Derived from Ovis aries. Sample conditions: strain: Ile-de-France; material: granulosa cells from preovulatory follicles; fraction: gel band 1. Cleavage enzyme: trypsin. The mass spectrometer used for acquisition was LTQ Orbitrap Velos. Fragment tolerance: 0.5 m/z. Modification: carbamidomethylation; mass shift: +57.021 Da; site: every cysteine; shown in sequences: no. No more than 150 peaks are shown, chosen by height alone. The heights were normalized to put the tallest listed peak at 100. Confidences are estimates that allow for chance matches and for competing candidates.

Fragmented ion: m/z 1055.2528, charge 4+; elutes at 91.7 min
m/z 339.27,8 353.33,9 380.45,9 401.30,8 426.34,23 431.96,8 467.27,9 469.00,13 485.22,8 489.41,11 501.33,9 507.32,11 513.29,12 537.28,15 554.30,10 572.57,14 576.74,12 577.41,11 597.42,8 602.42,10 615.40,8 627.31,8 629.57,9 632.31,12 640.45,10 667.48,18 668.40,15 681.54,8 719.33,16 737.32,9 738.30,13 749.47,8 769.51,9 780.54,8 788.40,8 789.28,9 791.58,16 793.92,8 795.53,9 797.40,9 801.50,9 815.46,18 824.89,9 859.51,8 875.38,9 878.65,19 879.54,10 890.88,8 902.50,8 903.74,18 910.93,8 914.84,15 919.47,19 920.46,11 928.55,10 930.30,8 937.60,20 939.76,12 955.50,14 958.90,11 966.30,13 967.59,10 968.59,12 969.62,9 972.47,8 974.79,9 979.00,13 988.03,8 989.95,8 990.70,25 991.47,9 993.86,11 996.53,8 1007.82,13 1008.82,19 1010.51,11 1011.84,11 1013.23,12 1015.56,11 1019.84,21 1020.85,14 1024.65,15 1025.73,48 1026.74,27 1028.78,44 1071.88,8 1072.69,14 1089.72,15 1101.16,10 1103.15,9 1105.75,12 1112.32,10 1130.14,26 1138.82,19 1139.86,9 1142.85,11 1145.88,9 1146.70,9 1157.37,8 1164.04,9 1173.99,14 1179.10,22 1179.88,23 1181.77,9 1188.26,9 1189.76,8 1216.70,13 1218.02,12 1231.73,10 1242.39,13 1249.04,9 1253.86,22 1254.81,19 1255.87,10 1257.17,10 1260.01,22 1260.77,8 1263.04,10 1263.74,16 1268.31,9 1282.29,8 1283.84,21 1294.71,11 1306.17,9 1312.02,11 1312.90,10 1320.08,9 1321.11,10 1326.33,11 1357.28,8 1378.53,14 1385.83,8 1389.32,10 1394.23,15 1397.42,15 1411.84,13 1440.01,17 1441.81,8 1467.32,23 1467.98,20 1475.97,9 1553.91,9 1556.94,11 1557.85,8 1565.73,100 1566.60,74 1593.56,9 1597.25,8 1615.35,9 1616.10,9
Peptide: GNAEAELM[+15.9949]SAVPVFYVYHYLEAGHNWDIFSTNSLTQK, very strong
PTMs: oxidation on M8 | Elemental formula: C192H277N47O59S | Error: -0.5 ppm | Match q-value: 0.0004
Peak identities: 489.41: y4 | 791.58: y7 | 878.65: y8 | 1025.73: y9 | 1138.82: y10 | 1253.86: y11 | 1553.91: y13 | 1263.04: y21^2 | 1565.73: y26^2 | 919.47: b9 | 990.70: b10 | 1089.72: b11 | 426.34: b5-NH3 | 667.48: b7-H2O | 815.46: b8-NH3 | 902.50: b9-NH3 | 879.54: y8+i | 920.46: b9+i | 1026.74: y9+i | 1139.86: y10+i | 1254.81: y11+i